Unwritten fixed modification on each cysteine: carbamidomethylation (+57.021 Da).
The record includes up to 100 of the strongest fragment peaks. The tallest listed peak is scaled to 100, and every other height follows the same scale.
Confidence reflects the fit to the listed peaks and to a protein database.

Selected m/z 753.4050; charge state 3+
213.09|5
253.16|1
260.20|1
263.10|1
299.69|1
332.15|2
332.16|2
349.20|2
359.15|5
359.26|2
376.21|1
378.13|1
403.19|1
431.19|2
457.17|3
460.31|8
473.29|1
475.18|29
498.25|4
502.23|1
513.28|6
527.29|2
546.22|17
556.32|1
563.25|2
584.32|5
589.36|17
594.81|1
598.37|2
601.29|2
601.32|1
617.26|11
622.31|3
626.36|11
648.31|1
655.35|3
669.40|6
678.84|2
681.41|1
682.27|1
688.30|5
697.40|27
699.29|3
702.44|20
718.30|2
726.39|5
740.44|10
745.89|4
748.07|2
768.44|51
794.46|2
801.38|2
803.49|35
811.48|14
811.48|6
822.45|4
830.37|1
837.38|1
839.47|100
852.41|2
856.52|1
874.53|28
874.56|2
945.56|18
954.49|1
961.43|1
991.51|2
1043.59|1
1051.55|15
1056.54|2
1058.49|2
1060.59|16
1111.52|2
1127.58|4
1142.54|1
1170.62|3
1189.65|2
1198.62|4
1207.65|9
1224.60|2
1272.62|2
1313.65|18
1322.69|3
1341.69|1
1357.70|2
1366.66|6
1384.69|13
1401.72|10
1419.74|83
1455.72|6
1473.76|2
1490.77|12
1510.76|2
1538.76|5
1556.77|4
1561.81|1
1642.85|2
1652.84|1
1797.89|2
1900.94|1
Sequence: LRDQLAAAPDFDAATLETVLK
Assignment confidence: high, 99%
Formula: C100H164N26O33 | Precursor mass error: -1.0 ppm | Matched intensity: 84% | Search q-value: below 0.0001 | Species: Caulobacter vibrioides
Fragment annotation: b8 = 839.47 | y13 = 1419.74 | b7 = 768.44 | y7 = 803.49 | int PDFD = 475.18 | y8 = 874.53 | b6 = 697.40 | y6 = 702.44 | y9 = 945.56 | b12 = 1313.65 | y5 = 589.36 | int PDFDA = 546.22 | y10 = 1060.59 | b10 = 1051.55 | a8 = 811.48 | b13 = 1384.69 | y14 = 1490.77 | b5 = 626.36 | int PDFDAA = 617.26 | a7 = 740.44 | y13-H2O = 1401.72 | y11 = 1207.65 | y4 = 460.31 | a6 = 669.40 | b14 = 1455.72 | b4 = 513.28 | b15-H2O = 1538.76 | int PD = 213.09 | y14++ = 745.89 | b15 = 1556.77 | b8-NH3 = 822.45 | b11 = 1198.62 | a11 = 1170.62 | y12 = 1322.69 | y11-H2O = 1189.65 | y3 = 359.26 | a5 = 598.37 | int APDF = 431.19 | b6++ = 349.20 | y8-H2O = 856.52 | b7-NH3++ = 376.21 | b2-NH3 = 253.16 | y2 = 260.20 | y15 = 1561.81

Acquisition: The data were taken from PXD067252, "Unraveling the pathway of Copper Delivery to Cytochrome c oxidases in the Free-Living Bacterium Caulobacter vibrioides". The analysed material came from Caulobacter vibrioides NA1000. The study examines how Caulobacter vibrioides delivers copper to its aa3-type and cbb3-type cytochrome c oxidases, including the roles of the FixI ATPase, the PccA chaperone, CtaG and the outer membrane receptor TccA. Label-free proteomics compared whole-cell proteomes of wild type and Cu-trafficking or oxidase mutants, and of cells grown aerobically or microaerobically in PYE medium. Sample details: strain: NA1000; material: whole cells. Proteins were digested with trypsin. The instrument used was timsTOF Pro.